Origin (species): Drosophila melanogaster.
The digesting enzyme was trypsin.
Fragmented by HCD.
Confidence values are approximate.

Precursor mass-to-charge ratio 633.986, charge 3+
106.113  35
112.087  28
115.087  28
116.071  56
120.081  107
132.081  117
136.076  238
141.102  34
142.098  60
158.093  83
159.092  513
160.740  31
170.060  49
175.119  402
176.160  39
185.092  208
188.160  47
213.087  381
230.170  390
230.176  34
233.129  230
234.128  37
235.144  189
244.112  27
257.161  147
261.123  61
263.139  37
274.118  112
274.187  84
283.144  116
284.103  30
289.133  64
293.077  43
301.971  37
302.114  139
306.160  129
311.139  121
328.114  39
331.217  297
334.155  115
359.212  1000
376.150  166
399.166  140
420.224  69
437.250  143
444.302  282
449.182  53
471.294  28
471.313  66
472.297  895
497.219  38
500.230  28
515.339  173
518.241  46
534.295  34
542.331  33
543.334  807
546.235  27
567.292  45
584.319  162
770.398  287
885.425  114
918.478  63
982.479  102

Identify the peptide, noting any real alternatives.
1. (+229.16)-ELAPYDPDWFYVR (99%)

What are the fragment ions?
175.119 (y1) | 274.187 (y2) | 437.250 (y3) | 584.319 (y4) | 770.398 (y5) | 885.425 (y6) | 982.479 (y7) | 359.212 (b1) | 472.297 (b2) | 543.334 (b3) | 918.478 (b6) | 158.093 (y1-NH3) | 257.161 (y2-NH3) | 420.224 (y3-NH3) | 567.292 (y4-NH3) | 331.217 (a1) | 444.302 (a2) | 515.339 (a3) | 185.092 (internal-DP-CO) | 213.087 (internal-DP) | 233.129 (internal-PY-CO) | 235.144 (internal-YV-CO) | 261.123 (internal-PY) | 263.139 (internal-YV) | 274.118 (internal-DW-CO) | 283.144 (internal-FY-CO) | 302.114 (internal-DW) | 306.160 (internal-WF-CO) | 311.139 (internal-FY) | 328.114 (internal-DPD) | 334.155 (internal-WF) | 376.150 (internal-PYD) | 399.166 (internal-PDW) | 449.182 (internal-DWF) | 497.219 (internal-WFY) | 546.235 (internal-PDWF) | 112.087 (imm R-NH3) | 120.081 (imm F) | 136.076 (imm Y) | 159.092 (imm W) | 230.170 (whole tag)